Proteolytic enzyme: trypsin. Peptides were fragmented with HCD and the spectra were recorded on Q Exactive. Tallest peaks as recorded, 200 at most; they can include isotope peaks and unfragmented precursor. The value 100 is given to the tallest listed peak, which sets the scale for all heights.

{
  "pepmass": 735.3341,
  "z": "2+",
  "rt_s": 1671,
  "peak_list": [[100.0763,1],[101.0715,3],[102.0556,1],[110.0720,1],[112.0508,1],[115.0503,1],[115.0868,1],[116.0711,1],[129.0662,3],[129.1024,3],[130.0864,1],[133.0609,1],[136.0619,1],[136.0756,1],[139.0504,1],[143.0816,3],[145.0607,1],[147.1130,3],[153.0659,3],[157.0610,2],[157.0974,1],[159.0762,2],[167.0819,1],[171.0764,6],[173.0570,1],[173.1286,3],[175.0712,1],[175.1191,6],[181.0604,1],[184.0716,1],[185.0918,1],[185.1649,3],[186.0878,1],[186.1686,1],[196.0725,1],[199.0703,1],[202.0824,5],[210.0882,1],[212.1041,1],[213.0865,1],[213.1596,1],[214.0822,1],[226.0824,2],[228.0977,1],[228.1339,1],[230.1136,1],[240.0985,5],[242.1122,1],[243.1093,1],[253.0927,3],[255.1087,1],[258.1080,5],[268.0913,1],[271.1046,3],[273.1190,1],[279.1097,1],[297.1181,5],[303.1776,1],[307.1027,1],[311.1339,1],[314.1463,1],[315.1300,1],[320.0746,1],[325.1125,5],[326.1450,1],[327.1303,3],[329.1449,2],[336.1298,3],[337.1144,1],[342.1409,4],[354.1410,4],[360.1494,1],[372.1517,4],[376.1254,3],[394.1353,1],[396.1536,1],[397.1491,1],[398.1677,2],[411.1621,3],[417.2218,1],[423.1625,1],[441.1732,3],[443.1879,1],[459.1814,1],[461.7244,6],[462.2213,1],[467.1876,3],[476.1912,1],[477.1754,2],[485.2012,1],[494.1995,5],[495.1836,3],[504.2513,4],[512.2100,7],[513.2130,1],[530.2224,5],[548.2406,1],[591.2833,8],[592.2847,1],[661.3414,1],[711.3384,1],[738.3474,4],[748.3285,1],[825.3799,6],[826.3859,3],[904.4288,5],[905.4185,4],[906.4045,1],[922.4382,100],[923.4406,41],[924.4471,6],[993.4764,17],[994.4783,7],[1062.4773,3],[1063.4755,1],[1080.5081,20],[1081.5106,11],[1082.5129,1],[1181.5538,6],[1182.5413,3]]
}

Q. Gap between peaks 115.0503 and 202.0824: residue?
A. The observed gap, 87.0321, agrees with the residue mass of serine (S), 87.0320.

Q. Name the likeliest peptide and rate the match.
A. GGSSTSAPSFSSNQR (99%)

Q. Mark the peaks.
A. 175.1191 y1, 303.1776 y2, 417.2218 y3, 504.2513 y4, 591.2833 y5, 738.3474 y6, 825.3799 y7, 922.4382 y8, 461.7244 y8(2+), 993.4764 y9, 1080.5081 y10, 1181.5538 y11, 115.0503 b2, 202.0824 b3, 904.4288 y8-H2O, 905.4185 y8-NH3, 184.0716 b3-H2O, 271.1046 b4-H2O, 372.1517 b5-H2O, 459.1814 b6-H2O, 530.2224 b7-H2O, 145.0607 int GS, 157.0610 int SS-H2O, 157.0974 int PS-CO, 159.0762 int SA, 167.0819 int PS-H2O, 175.0712 int SS, 185.0918 int PS, 243.1093 int NQ, 101.0715 immonium Q, 592.2847 y5 iso1, 826.3859 y7 iso1, 923.4406 y8 iso1, 924.4471 y8 iso2, 994.4783 y9 iso1, 1081.5106 y10 iso1, 1082.5129 y10 iso2

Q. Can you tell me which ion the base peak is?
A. m/z 922.4382 is labelled y8, which refers to the last 8 residues (PSFSSNQR), charge 1+.

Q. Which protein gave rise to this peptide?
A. LD29862p (Q4QQB6), residues 1090 to 1104; number of other genes with the same peptide: 1.

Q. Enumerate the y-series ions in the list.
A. y1, y2, y3, y4, y5, y6, y7, y8, y9, y10 and y11.